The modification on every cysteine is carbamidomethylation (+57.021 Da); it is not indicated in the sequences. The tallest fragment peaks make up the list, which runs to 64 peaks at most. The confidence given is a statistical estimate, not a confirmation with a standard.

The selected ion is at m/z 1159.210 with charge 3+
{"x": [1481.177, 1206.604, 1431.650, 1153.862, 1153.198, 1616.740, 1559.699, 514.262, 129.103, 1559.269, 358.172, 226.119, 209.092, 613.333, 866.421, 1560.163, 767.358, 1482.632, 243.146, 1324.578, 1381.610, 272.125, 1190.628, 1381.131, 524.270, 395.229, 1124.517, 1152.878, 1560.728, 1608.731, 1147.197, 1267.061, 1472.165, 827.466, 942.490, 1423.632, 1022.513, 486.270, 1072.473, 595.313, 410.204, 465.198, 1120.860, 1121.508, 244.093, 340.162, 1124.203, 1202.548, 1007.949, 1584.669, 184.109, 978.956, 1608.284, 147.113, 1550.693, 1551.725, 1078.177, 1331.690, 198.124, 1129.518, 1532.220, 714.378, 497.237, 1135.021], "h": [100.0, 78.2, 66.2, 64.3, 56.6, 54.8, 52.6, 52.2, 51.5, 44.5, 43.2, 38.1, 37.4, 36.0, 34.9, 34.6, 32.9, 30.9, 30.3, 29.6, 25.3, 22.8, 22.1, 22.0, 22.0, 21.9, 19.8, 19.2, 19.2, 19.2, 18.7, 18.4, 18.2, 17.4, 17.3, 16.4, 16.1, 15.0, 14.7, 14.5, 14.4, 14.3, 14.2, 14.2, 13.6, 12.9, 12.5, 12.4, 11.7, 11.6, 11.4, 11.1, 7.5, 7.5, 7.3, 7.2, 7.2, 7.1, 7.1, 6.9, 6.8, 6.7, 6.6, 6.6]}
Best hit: NKDGVVTIDEFIESCQKDENIMRSMQLFE
Estimated confidence: 0.90
Monoisotopic mass: 3474.6105 Da
Intensity explained: 26%
Bonds covered: 9 of 28
From protein: Kv channel-interacting protein 4 (KCNIP4, Q6PIL6)
Residues: 219-247
Protein's organism: Homo sapiens
Neutral mass: 3474.608 Da
Order taken from the database: N1-K2, G4-V5, E10-F11, E13-E29
Ion assignments: {"226.119": "b2-NH3", "243.146": "b2", "272.125": "int. DGV", "340.162": "b3-H2O", "358.172": "b3", "486.270": "a5", "497.237": "b5-NH3", "514.262": "b5", "595.313": "b6-H2O", "613.333": "b6", "714.378": "b7", "827.466": "b8", "942.490": "b9", "1129.518": "y18^2", "1153.198": "precursor-H2O^3", "1331.690": "b12", "1423.632": "y23-NH3^2", "1608.731": "y27-NH3^2"}

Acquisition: Origin (species): Homo sapiens. Precursors were fragmented using HCD.